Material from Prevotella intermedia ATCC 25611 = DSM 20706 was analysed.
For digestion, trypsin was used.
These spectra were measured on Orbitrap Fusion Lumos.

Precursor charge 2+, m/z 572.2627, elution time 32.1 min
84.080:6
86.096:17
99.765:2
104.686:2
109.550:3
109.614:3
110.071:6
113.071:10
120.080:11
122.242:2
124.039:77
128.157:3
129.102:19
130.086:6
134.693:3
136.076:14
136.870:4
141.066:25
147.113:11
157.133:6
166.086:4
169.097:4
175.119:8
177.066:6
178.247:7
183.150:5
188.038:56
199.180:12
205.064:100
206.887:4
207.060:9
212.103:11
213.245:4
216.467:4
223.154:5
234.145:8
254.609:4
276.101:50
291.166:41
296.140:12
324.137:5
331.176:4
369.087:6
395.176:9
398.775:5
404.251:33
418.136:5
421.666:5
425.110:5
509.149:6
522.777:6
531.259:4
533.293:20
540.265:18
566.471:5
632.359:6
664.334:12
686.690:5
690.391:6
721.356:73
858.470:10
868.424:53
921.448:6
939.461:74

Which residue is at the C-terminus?
The residue is lysine (K).

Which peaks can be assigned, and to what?
84.080 is K-NH3 immonium, 86.096 is L/I immonium, 120.080 is F immonium, 129.102 is y1-H2O, 130.086 is y1-NH3, 141.066 is b2-CH4SO, 147.113 is y1, 177.066 is a2, 205.064 is b2, 212.103 is b3-CH4SO, 234.145 is y2, 276.101 is b3, 291.166 is y3, 404.251 is y4, 533.293 is y5, 540.265 is parent-CH4SO++, 664.334 is y6, 721.356 is y7, 868.424 is y8, 921.448 is y9-H2O, 939.461 is y9

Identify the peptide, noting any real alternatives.
1) GM[+15.9949]AFGMEIGSK, 0.99